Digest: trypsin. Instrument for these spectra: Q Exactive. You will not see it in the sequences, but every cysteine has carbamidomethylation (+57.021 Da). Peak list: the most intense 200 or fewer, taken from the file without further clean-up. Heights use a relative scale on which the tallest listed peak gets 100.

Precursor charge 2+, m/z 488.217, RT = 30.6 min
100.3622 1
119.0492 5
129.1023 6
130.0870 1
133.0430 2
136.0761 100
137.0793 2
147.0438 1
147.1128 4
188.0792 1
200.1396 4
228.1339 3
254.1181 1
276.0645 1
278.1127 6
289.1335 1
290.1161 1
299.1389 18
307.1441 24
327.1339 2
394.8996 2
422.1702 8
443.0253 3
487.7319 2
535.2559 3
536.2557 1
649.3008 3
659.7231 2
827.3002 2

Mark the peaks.
m/z 147.1128: y1 +K
m/z 307.1441: y2 +C
m/z 422.1702: y3 +D
m/z 535.2559: y4 +I
m/z 649.3008: y5 +N
m/z 327.1339: b2 +YY
m/z 129.1023: y1-H2O
m/z 130.0870: y1-NH3
m/z 289.1335: y2-H2O
m/z 290.1161: y2-NH3
m/z 299.1389: a2
m/z 200.1396: int(NI-CO)
m/z 228.1339: int(NI)
m/z 276.0645: int(DC)
m/z 278.1127: int(YN)
m/z 133.0430: imm. C(cam)
m/z 136.0761: imm. Y
m/z 137.0793: imm. Y M+1
m/z 536.2557: y4 M+1

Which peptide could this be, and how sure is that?
YYNIDCK, 99%

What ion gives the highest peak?
The m/z 136.0761 peak is imm. Y, meaning the immonium ion of tyrosine.

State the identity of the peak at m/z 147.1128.
The m/z 147.1128 peak is y1, meaning the last residue (K), charge 1+.

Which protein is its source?
Transglutaminase-like domain-containing protein (HMPREF9195_00660, A0AA87TFU8, Treponema medium), residues 106 to 112.